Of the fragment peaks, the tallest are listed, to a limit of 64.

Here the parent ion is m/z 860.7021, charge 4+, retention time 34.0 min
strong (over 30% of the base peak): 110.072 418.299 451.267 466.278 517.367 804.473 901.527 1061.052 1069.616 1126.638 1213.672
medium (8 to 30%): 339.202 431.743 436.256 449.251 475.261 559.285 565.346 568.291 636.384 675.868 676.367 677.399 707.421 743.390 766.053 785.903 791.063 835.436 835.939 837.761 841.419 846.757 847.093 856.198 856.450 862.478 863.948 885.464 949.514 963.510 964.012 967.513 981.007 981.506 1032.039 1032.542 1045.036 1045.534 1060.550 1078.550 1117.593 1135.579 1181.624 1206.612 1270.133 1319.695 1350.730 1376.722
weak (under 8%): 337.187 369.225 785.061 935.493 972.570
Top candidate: (tmtpro)-LVC(cam)QGSEGALGHGVGPHQHSGPAPPAAVPPPR selected as M+1 [high]
Bonds covered: 27 of 31; Taxon: Homo sapiens; Neutral mass: 3438.779 Da (M+1 peak)
Ions assigned: y4+ (466.278), y9+ (901.527), y9++ (451.267), immonium H (110.072), b2+ (517.367), y8+ (804.473), y13+ (1213.672), y12+ (1126.638), b1+ (418.299), y22++ isotope (1061.052), y11+ (1069.616), y20++ isotope (964.012), b3+ (677.399), b9+ (1206.612), b23+++ isotope (847.093), b5+ (862.478), b17++ isotope (981.506), y21++ isotope (1032.542), b18++ isotope (1045.534), y20++ (963.510), b13++ (785.903), y4-NH3+ (449.251), y22++ (1060.550), b14++ isotope (835.939), y14+ (1350.730), b11+ (1376.722), b14++ (835.436), internal-PAAV (339.202), b7+ (1078.550), precursor-NH3++++ isotope (856.450), b10+ (1319.695), b18++ (1045.036), b15++ (863.948), y6+ (636.384), y18++ (885.464), y5+ (565.346), b17++ (981.007), precursor-NH3++++ (856.198), y7+ (707.421), b8+ (1135.579), y14++ isotope (676.367), b6+ (949.514), y21++ (1032.039), b23+++ (846.757), y14++ (675.868), internal-PPAAV (436.256), y3+ (369.225), internal-APPA (337.187), y10+ (972.570)

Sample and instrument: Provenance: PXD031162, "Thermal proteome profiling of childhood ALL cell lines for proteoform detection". Sample species: Homo sapiens. Sample details: material: cells; health: childhood B cell precursor acute lymphoblastic leukemia; extract: soluble protein after heat treatment; fraction: 55. Proteins were subjected to digestion with trypsin. Precursors were fragmented using HCD; instrument: Q Exactive HF.